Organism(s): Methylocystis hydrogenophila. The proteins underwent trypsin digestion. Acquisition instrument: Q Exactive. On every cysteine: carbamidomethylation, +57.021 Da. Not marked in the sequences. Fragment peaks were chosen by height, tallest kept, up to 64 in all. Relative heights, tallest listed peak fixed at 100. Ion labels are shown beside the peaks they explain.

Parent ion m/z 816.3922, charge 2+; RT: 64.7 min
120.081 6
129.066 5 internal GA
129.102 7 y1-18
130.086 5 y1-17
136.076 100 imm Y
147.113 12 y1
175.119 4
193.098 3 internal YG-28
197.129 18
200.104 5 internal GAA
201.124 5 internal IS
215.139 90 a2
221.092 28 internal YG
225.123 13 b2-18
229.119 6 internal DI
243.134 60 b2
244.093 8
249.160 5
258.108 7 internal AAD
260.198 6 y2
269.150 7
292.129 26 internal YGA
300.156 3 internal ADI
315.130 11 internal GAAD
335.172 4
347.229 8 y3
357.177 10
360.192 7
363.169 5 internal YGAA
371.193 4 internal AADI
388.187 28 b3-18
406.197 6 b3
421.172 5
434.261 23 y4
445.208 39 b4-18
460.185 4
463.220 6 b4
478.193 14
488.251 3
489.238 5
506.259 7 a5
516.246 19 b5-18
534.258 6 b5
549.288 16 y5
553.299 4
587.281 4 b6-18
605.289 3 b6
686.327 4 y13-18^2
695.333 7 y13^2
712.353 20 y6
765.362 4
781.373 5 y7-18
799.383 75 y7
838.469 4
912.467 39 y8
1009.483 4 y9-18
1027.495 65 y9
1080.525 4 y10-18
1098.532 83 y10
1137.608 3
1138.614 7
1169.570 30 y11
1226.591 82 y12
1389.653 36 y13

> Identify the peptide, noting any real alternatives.
ELYGAADISYDSSIK (prob. 99%)

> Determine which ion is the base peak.
For m/z 136.076, the assignment is imm Y: the immonium ion of tyrosine.

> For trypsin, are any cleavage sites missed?
There are none.